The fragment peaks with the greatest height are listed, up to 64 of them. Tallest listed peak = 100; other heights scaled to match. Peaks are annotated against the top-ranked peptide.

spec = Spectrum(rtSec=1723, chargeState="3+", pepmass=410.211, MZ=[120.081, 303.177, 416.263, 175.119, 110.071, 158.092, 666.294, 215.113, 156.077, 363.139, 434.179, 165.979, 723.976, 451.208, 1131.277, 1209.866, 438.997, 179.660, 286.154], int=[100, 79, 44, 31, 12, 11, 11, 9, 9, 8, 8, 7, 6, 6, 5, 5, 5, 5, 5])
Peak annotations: 175.12 = y1, 303.18 = y3, 416.26 = y4, 451.21 = b4, 666.29 = b7, 158.09 = y1-NH3, 286.15 = y3-NH3, 363.14 = b3-NH3, 434.18 = b4-NH3, 215.11 = a2, 110.07 = imm H, 120.08 = imm F
Best candidate: QNHAASGFLAGR [90%]
Mods: none
Elemental formula: C52H81N19O16
Share of listed intensity explained: 88%
From protein: PQQ-binding-like beta-propeller repeat protein (PV946_07980, A0AAP4DIN9)
Position in protein: 42-53
Organism: Bacillus amyloliquefaciens
Precursor neutral mass: 1227.611 Da

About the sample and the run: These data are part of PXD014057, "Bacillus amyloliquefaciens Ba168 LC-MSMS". Species: Bacillus amyloliquefaciens. Experimental condition: strain: Ba168 (CGMCC 6462); material: culture supernatant proteins; medium: inorganic nitrogen medium (glucose, ammonium sulfate); time: 72 h; extract: ammonium sulfate precipitate, tryptic digest. The peptides result from digestion with trypsin. Measurements were performed with Q Exactive as the instrument.